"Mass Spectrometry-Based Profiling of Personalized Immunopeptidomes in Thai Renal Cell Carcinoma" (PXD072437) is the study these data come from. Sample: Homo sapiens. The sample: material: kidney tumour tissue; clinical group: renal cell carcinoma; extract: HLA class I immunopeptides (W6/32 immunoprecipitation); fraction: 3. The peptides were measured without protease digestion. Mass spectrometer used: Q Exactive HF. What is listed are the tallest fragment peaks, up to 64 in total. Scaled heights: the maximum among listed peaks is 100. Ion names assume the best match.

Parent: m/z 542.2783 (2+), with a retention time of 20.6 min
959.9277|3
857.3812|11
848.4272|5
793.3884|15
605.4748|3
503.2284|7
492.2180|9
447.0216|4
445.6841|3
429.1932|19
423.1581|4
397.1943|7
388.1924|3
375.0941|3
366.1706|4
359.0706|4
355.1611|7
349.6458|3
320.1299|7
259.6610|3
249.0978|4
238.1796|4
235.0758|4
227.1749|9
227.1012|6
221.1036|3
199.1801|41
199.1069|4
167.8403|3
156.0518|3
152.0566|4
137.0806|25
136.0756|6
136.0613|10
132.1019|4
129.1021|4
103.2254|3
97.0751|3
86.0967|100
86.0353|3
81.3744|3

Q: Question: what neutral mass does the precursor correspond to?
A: 1082.542 Da, where the mass equals 2 times (m/z − 1.00728).

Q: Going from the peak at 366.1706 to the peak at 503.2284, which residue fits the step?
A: The spacing of 137.0578 matches histidine (H), whose residue mass is 137.0589.

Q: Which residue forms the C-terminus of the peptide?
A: The residue is leucine or isoleucine (L/I).

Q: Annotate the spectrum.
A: 86.0967 = immonium L/I, 199.1801 = a2, 429.1932 = y7++, 793.3884 = y7-CH4SO, 857.3812 = y7, 492.2180 = internal-PEQH, 227.1749 = b2, 397.1943 = y7-CH4SO++, 355.1611 = internal-PEQ, 503.2284 = y4, 227.1012 = internal-PE, 366.1706 = y3, 132.1019 = y1, 235.0758 = internal-M(ox)S, 199.1069 = internal-PE-CO

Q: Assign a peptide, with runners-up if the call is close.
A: ILPEQHM(ox)SL 95%

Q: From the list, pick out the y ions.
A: y1, y3, y4 and y7.